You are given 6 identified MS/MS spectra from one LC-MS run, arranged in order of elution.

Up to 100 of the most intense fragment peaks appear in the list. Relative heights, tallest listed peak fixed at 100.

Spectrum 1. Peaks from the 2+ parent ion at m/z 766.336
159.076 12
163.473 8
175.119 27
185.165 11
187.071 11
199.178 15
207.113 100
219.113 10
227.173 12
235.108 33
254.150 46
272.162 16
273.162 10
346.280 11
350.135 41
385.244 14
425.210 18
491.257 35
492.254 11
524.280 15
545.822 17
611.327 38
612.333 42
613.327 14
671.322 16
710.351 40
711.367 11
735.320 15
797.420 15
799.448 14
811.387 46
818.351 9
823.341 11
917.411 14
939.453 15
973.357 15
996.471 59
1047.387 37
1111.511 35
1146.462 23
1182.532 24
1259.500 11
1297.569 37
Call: SFDADGQTGEVSYR
Chance of being right: 0.99
Elemental formula: C64H94N18O26
Backbone bonds with an ion: 10 of 13
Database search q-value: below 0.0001
Source protein: NRDE family protein (Rmet_1832, Q1LMB5)
Stretches of unproven order: S1-F2, G9-E10, S12-Y13
Annotated peaks: int. TG = 159.076, y(1) = 175.119, int. DA = 187.071, a(2) = 207.113, b(2) = 235.108, b(3) = 350.135, y(3) = 425.210, y(4) = 524.280, y(6) = 710.351, y(7) = 811.387, y(8) = 939.453, y(9) = 996.471, y(10) = 1111.511, y(11) = 1182.532, y(12) = 1297.569

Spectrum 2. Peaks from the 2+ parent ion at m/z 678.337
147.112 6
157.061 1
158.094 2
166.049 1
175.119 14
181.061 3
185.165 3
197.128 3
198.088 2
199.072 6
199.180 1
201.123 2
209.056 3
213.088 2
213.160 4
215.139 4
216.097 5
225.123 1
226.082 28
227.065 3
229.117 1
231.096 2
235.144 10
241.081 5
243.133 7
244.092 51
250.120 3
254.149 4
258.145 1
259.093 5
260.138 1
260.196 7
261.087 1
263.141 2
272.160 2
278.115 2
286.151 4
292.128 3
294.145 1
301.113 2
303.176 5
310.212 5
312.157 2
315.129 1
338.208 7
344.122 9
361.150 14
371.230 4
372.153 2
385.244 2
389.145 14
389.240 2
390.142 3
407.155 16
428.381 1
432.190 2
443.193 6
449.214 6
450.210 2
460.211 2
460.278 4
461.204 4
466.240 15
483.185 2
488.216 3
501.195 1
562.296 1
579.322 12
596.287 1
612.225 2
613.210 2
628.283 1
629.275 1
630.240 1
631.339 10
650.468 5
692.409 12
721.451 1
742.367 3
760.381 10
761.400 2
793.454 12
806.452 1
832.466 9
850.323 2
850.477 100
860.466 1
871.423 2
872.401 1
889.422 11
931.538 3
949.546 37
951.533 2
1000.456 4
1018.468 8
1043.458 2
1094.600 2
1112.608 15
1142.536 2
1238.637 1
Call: [Gln->pyro-Glu]-QLIEEEGNAELK
Chance of being right: 0.90
Elemental formula: C58H94N14O23
Backbone bonds with an ion: 9 of 11
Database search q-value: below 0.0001
Source protein: Putative iron-sulfur cluster insertion protein ErpA (erpA, Q1LRC6)
Stretches of unproven order: Q1-L2, G7-N8
Annotated peaks: y(1) = 147.112, a(2) = 197.128, b(2) = 225.123, y(2) = 260.196, a(3) = 310.212, b(3) = 338.208, y(3)-H2O = 371.230, y(3) = 389.240, y(4) = 460.278, b(5) = 596.287, y(6) = 631.339, y(7)-H2O = 742.367, y(7) = 760.381, y(8)-H2O = 871.423, y(8)-NH3 = 872.401, y(8) = 889.422, y(9)-H2O = 1000.456, y(9) = 1018.468

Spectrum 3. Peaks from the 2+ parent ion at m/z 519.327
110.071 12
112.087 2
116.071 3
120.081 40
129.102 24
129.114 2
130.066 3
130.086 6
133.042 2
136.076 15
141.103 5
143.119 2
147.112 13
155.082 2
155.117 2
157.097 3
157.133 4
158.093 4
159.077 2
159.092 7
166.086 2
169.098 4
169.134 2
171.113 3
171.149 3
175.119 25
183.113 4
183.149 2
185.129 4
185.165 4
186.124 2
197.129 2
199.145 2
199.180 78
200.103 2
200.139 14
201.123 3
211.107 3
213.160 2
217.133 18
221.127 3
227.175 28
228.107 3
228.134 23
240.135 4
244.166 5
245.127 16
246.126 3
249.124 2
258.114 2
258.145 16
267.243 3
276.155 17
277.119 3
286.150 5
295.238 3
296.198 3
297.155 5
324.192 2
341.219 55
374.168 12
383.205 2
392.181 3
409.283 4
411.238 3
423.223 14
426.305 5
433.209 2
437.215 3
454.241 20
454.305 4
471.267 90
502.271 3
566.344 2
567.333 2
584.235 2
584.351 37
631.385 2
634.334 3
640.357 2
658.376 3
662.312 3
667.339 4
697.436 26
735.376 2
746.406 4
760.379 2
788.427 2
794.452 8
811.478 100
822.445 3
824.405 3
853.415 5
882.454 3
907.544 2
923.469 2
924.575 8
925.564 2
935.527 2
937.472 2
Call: IINLLPAQR
Chance of being right: 0.99
Elemental formula: C47H84N14O12
Backbone bonds with an ion: 5 of 8
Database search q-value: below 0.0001
Source protein: DEAD-box ATP-dependent RNA helicase RhpA (rhlE, Q1LK67)
Stretches of unproven order: P6-Q8
Annotated peaks: R-NH3 immonium = 112.087, R immonium = 129.114, int. PA-CO = 141.103, y(1)-NH3 = 158.093, int. PA = 169.098, y(1) = 175.119, a(2) = 199.180, int. AQ = 200.103, int. IN-CO = 200.139, b(2) = 227.175, int. IN = 228.134, y(2)-NH3 = 286.150, int. PAQ = 297.155, b(3)-NH3 = 324.192, b(3) = 341.219, a(4) = 426.305, y(4)-NH3 = 454.241, b(4) = 454.305, y(4) = 471.267, y(5) = 584.351, y(6) = 697.436, y(7)-NH3 = 794.452, y(7) = 811.478, y(8)-NH3 = 907.544

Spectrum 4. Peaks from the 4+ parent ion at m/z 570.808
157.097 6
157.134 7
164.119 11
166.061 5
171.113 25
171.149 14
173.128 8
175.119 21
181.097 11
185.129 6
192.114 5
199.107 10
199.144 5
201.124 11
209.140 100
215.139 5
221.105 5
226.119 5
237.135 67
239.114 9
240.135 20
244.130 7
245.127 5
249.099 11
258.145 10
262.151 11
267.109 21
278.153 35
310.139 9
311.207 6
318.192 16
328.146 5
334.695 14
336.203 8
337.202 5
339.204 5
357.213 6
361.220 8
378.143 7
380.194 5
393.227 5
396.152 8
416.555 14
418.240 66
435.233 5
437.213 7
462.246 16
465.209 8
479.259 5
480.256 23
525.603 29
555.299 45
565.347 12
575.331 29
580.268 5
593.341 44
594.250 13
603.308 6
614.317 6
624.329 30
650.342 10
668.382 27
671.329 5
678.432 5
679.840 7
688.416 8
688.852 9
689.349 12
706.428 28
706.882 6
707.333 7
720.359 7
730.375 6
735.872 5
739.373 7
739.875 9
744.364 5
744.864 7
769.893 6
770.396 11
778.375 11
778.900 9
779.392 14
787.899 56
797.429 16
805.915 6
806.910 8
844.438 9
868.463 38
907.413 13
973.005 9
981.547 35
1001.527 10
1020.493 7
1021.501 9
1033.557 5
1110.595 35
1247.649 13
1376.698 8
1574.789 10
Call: HVVGSLLPTEHELAELHGVSR
Chance of being right: 0.99
Elemental formula: C100H162N30O31
Backbone bonds with an ion: 19 of 20
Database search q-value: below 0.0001
Source protein: Transcriptional regulator, GntR family (Rmet_4416, Q1LEZ5)
Stretches of unproven order: H1-V2
Annotated peaks: int. VG = 157.097, int. LA-CO = 157.134, int. PT-CO = 171.113, int. VV-CO = 171.149, int. SL-CO = 173.128, y(1) = 175.119, int. PT-H2O = 181.097, int. LA = 185.129, int. PT = 199.107, int. VV = 199.144, int. SL = 201.124, a(2) = 209.140, int. VGS-H2O = 226.119, b(2) = 237.135, int. EH-CO = 239.114, int. GSL-H2O = 240.135, int. VGS = 244.130, y(2)-NH3 = 245.127, int. EH-H2O = 249.099, int. GSL = 258.145, y(2) = 262.151, int. EH = 267.109, y(5)++ = 278.153, b(3)-H2O = 318.192, y(6)++ = 334.695, b(3) = 336.203, int. VGSL = 357.213, y(3) = 361.220, int. EHE-H2O = 378.143, int. HEL = 380.194, b(4) = 393.227, int. EHE = 396.152, y(11)+++ = 416.555, y(4) = 418.240, int. ELHG = 437.213, b(5)-H2O = 462.246, int. PTEH = 465.209, b(5) = 480.256, y(14)+++ = 525.603, y(5) = 555.299, a(6) = 565.347, b(6)-H2O = 575.331, b(6) = 593.341, int. PTEHE = 594.250, y(11)++ = 624.329, b(12)++ = 650.342, y(6) = 668.382, a(7) = 678.432, y(12)-H2O++ = 679.840, b(7)-H2O = 688.416, y(12)++ = 688.852, y(12)++ isotope = 689.349, b(7) = 706.428, b(13)++ = 706.882, int. PTEHEL = 707.333, y(13)-H2O++ = 730.375, y(13)++ = 739.373, y(13)++ isotope = 739.875, y(14)-H2O++ = 778.900, y(14)-NH3++ = 779.392, y(14)++ = 787.899, y(7) = 797.429, y(15)++ = 844.438, y(8) = 868.463, y(18)++ = 973.005, y(9) = 981.547, b(10) = 1033.557, y(10) = 1110.595, y(11) = 1247.649, y(12) = 1376.698, y(14) = 1574.789

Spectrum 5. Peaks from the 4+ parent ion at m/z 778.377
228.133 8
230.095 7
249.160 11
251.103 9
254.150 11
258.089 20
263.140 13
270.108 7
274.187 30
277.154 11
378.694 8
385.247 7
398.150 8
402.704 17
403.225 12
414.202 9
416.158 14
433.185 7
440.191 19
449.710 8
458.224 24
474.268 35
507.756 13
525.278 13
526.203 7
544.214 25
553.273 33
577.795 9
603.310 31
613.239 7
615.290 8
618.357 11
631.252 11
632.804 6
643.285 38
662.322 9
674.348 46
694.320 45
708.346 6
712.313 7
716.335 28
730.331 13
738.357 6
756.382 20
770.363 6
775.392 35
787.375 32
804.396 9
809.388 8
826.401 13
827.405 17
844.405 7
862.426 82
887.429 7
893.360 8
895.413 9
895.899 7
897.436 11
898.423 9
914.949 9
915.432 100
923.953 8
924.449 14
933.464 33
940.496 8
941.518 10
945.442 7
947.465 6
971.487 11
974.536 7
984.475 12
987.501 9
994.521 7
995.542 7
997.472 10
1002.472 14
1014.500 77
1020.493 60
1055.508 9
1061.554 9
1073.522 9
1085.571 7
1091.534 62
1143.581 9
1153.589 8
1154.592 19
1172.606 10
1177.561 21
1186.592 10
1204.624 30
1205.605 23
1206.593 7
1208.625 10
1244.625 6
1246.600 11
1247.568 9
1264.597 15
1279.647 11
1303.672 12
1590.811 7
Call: TNSHIYAQVYSPC[Carbamidomethyl]GTQVLASASTAEAEVR
Chance of being right: 0.99
Elemental formula: C132H208N38O47S
Backbone bonds with an ion: 20 of 28
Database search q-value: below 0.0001
Source protein: Large ribosomal subunit protein uL18 (rplR, Q1LI53)
Stretches of unproven order: T1-H4, P12-Q16, V28-R29
Annotated peaks: int. QV = 228.133, int. PC[Carbamidomethyl]-CO = 230.095, int. IY-CO = 249.160, int. YS = 251.103, int. PC[Carbamidomethyl] = 258.089, int. VY = 263.140, y(2) = 274.187, int. IY = 277.154, y(3) = 403.225, int. PC[Carbamidomethyl]GT = 416.158, b(4) = 440.191, b(8)-NH3++ = 449.710, b(8)++ = 458.224, y(4) = 474.268, b(9)++ = 507.756, a(5) = 525.278, b(5) = 553.273, y(5) = 603.310, b(11)++ = 632.804, int. PC[Carbamidomethyl]GTQV = 643.285, y(6) = 674.348, b(6) = 716.335, y(7) = 775.392, b(7) = 787.375, y(8)-H2O = 844.405, y(8) = 862.426, b(16)-H2O++ = 895.413, b(16)-NH3++ = 895.899, y(18)-H2O++ = 914.949, b(8) = 915.432, y(18)++ = 923.953, y(18)++ isotope = 924.449, y(9) = 933.464, b(17)-NH3++ = 945.442, b(9)-NH3 = 997.472, y(10)-H2O = 1002.472, b(9) = 1014.500, y(10) = 1020.493, y(11)-H2O = 1073.522, y(11) = 1091.534, b(10) = 1177.561, y(12)-H2O = 1186.592, y(12) = 1204.624, b(11)-H2O = 1246.600, b(11)-NH3 = 1247.568, b(11) = 1264.597, y(13) = 1303.672

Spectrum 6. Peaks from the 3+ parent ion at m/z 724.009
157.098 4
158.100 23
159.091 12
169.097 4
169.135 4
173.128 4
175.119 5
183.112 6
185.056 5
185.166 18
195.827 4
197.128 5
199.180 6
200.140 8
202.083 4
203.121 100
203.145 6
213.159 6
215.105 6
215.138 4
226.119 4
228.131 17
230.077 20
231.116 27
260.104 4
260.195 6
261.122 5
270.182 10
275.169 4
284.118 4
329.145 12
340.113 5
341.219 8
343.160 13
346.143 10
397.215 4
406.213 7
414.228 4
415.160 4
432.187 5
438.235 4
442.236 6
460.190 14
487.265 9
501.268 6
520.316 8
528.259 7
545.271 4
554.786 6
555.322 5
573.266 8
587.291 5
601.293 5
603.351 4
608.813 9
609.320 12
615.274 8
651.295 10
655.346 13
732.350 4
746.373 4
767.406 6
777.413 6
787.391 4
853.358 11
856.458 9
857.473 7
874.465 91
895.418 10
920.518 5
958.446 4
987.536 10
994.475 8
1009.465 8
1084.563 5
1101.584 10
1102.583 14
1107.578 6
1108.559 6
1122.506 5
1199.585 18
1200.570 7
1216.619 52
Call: VIGMFGWQELGVSDGGMMQK
Chance of being right: 0.90
Elemental formula: C95H148N24O28S3
Backbone bonds with an ion: 7 of 19
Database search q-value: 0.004
Source protein: Oxidoreductase/alcolhol dehydrogenase (Rmet_1849, Q1LM98)
Stretches of unproven order: V1-I2, M4-E9, L10-V12, S13-D14, G15-M17, Q19-K20
Annotated peaks: W immonium = 159.091, a(2) = 185.166, b(2) = 213.159, b(3) = 270.182, y(2) = 275.169, y(3) = 406.213, b(6)-H2O = 587.291, y(6) = 651.295, y(8) = 853.358, y(11) = 1122.506, b(11)-H2O = 1200.570

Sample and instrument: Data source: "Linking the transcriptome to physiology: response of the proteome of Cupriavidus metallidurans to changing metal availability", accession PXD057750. Source species: Cupriavidus metallidurans CH34. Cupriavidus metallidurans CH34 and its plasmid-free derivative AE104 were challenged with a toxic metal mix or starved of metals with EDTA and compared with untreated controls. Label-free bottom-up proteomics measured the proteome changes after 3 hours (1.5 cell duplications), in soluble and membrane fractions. Recorded for this sample: medium: Tris-buffered mineral salt medium with sodium gluconate. Protein digestion was performed with trypsin. The fragmentation method was HCD, and the measurements were made on Orbitrap Exploris 480.